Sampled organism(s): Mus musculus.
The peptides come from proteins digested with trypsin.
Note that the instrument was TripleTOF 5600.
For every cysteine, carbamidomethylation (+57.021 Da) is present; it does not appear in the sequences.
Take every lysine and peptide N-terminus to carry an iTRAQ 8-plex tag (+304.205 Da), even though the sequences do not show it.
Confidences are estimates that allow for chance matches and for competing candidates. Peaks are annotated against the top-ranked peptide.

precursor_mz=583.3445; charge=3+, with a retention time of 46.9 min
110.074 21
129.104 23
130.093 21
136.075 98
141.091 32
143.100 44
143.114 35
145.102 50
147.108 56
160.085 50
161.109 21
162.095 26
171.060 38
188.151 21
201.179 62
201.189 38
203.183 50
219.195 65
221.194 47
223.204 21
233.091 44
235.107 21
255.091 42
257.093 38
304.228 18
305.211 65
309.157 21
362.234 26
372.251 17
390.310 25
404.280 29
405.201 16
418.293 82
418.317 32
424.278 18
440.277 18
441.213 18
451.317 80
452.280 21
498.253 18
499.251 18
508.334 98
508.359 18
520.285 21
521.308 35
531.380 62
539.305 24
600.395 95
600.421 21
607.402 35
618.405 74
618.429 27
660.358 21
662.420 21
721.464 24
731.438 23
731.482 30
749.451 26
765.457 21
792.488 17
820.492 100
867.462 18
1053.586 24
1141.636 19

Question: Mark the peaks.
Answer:
y1: 451.317
y2: 508.334
y3: 607.402
b1: 418.293
b2: 531.380
b3: 618.405
b4: 749.451
b5: 820.492
b8: 1141.636
b3-H2O: 600.395
b4-H2O: 731.438
a5: 792.488
Imm-Y: 136.075
cleaved tag: 305.211

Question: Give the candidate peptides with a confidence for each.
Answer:
1) LLSMAYSAVGK (99%)